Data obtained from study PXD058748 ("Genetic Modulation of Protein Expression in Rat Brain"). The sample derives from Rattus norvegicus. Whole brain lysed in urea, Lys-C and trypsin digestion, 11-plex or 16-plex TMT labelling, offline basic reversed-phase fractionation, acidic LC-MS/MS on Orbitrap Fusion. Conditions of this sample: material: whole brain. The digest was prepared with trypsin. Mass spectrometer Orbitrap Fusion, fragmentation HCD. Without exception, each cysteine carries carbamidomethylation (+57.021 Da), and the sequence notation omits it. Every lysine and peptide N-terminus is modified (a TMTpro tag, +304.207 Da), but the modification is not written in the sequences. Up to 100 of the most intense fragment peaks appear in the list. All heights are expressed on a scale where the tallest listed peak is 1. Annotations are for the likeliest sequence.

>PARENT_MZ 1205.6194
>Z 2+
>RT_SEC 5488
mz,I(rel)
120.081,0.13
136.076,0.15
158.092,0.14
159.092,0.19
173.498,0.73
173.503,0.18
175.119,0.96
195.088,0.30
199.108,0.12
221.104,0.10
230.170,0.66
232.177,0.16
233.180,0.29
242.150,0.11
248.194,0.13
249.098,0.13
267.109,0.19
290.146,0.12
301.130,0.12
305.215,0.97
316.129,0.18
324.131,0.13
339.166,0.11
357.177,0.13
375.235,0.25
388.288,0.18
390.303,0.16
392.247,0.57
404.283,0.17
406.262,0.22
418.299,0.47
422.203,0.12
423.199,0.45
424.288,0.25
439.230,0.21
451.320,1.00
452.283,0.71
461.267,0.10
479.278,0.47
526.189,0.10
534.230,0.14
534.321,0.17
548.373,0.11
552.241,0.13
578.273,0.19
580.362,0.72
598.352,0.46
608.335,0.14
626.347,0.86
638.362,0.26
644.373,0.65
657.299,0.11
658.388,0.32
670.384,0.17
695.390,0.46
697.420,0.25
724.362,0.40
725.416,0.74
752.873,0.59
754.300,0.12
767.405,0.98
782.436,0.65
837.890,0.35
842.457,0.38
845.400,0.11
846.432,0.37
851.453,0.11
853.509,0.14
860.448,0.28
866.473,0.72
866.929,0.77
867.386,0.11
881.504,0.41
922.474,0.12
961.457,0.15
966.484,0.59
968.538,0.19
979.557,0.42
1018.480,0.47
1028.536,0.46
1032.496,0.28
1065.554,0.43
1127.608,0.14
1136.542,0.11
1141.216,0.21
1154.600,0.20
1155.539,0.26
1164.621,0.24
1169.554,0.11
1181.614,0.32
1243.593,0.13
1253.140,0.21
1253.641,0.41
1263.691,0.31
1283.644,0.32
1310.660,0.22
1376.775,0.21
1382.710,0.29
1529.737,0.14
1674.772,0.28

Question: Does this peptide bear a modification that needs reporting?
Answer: No reportable modification.

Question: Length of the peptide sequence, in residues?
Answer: Its length is 16 residues.

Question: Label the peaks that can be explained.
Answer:
  451.320 y1 +K
  580.362 y2 +E
  695.390 y3 +D
  842.457 y4 +F
  1028.536 y5 +W
  1127.608 y6 +V
  1529.737 y10
  966.484 y14++
  392.247 b1 +S
  479.278 b2 +S
  626.347 b3 +F
  725.416 b4 +V
  782.436 b5 +G
  881.504 b6 +V
  968.538 b7 +S
  1154.600 b9 +GE
  1283.644 b10 +E
  1382.710 b11 +V
  461.267 b2-H2O
  608.335 b3-H2O
  598.352 a3
  697.420 a4
  853.509 a6
  120.081 imm F
  159.092 imm W
  305.215 whole tag

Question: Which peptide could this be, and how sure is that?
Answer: SSFVGVSGEEVWFDEK
Assignment confidence: 99%
Could also be: n/a

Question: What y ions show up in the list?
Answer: y1, y2, y3, y4, y5, y6, y10 and y14.

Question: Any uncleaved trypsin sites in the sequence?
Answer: No, none.